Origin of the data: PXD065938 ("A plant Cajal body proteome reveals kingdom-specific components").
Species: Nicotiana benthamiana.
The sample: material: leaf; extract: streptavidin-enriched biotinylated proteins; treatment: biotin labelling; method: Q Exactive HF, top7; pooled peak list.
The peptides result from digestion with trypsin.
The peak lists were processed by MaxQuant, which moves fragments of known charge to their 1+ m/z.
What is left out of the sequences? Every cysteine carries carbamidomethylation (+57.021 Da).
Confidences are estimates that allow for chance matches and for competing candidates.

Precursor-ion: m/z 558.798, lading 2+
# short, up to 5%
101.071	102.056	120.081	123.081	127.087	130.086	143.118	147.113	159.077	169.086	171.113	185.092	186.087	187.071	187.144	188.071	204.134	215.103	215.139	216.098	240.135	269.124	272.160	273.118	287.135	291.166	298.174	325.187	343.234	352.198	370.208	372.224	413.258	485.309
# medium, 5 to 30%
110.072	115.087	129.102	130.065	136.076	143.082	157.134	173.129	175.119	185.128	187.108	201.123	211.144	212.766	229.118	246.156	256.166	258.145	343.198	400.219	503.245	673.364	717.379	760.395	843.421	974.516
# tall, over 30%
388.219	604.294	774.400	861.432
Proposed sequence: AAISGLTDPSGK (0.99)
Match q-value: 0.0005
Measured neutral mass: 1115.581 Da
Marked peaks: a2 115.09, y1-H2O 129.10, y1-NH3 130.09, b2 143.08, internal-GL-CO 143.12, y1 147.11, internal-AI-CO 157.13, internal-GL 171.11, internal-IS-CO 173.13, internal-PS 185.09, internal-AI 185.13, y2-NH3 187.11, internal-LT-CO 187.14, internal-IS 201.12, y2 204.13, internal-LT 215.14, internal-ISG-H2O 240.14, b3 256.17, internal-ISG 258.15, internal-AIS 272.16, y3 291.17, b4-H2O 325.19, b4 343.20, y4-H2O 370.21, a5 372.22, y4 388.22, b5 400.22, y5 503.25, y6 604.29, y7 717.38, y8 774.40, y9-H2O 843.42, y9 861.43, y10 974.52